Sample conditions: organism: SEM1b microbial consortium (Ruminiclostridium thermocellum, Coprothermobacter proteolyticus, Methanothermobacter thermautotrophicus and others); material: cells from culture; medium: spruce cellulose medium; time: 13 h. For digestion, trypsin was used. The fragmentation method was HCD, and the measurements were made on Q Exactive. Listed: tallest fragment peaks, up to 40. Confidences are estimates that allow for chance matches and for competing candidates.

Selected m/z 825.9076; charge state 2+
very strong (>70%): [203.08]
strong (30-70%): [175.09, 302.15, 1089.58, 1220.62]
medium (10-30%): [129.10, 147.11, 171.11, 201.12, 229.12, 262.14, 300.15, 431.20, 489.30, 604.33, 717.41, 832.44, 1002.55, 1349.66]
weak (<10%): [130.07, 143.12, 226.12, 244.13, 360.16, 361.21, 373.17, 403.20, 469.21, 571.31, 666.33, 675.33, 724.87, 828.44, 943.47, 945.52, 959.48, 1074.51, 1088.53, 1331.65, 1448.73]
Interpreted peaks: 147.11 is y1 +K | 262.14 is y2 +D | 361.21 is y3 +V | 489.30 is y4 +K | 604.33 is y5 +D | 717.41 is y6 +L | 832.44 is y7 +D | 945.52 is y8 +L | 1002.55 is y9 +G | 1089.58 is y10 +S | 1220.62 is y11 +M | 1349.66 is y12 +E | 675.33 is y12^2 | 1448.73 is y13 +V | 724.87 is y13^2 | 203.08 is b2 +MA | 302.15 is b3 +V | 431.20 is b4 +E | 129.10 is y1-H2O | 244.13 is y2-H2O | 1331.65 is y12-H2O | 666.33 is y12-H2O^2 | 175.09 is a2 | 403.20 is a4 | 143.12 is int AV-CO | 171.11 is int AV | 201.12 is int VE-CO | 229.12 is int VE | 300.15 is int AVE | 360.16 is int VEM | 373.17 is int SGLD
Peptide: MAVEMSGLDLDKVDK (almost certain, 99%)
Mods: none; Formula: C69H119N17O25S2; Theoretical neutral mass: 1649.8004 Da; Explained intensity: 91%; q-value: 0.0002; Protein match: 3-oxoacyl-[acyl-carrier-protein] synthase 2 (Cthe_0932, A3DDY7); Protein's organism: Acetivibrio thermocellus; Precursor neutral mass: 1649.801 Da